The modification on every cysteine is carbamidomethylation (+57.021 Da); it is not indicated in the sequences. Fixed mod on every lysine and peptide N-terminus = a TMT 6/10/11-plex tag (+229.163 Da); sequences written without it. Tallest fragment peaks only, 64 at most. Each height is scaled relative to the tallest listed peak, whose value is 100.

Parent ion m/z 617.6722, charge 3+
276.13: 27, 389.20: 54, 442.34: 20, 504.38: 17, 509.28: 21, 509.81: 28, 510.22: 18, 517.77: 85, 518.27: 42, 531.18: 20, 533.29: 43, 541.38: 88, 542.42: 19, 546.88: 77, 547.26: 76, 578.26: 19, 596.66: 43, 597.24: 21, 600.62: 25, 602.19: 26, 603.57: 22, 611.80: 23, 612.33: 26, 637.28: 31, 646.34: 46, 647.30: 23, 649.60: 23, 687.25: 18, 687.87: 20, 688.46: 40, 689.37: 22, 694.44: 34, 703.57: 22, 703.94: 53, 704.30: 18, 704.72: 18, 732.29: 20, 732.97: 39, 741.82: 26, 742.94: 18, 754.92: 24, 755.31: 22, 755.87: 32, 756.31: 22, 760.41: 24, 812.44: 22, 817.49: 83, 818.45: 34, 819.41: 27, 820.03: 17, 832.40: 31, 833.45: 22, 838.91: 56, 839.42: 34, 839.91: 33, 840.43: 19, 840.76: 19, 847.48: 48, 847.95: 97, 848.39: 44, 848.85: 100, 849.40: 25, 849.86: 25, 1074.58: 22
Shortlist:
* LVVFEQENFQGRR (firm)
Modified residues: only the fixed ones
Calculated monoisotopic mass: 1850.0002 Da
Mass error: -2.9 ppm
Matched intensity: 27%
Bond coverage: 8 of 12
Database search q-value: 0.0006
Organism: Bos taurus
Neutral mass: 1849.995 Da
Residues the ladder does not order: Q6-E7, N8-Q10, G11-R12
Assignments: {"y6++": 389.20, "y8++": 517.77, "y12++": 754.92, "b2": 442.34, "b3": 541.38, "b4": 688.46, "b5": 817.49, "b7": 1074.58, "b10++": 732.29, "b12++": 838.91, "precursor-H2O+++": 611.80, "b3 iso1": 542.42, "b4 iso1": 689.37, "b5 iso1": 818.45}

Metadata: The study covers Homo sapiens and Bos taurus. The sample: material: eye lens; extract: tryptic peptides, high-pH reversed-phase fraction; fraction: 4. Proteolysis: trypsin. Which instrument and fragmentation? Orbitrap Fusion Lumos and CID. Low-resolution MS/MS; allow 0.5 m/z on fragment masses.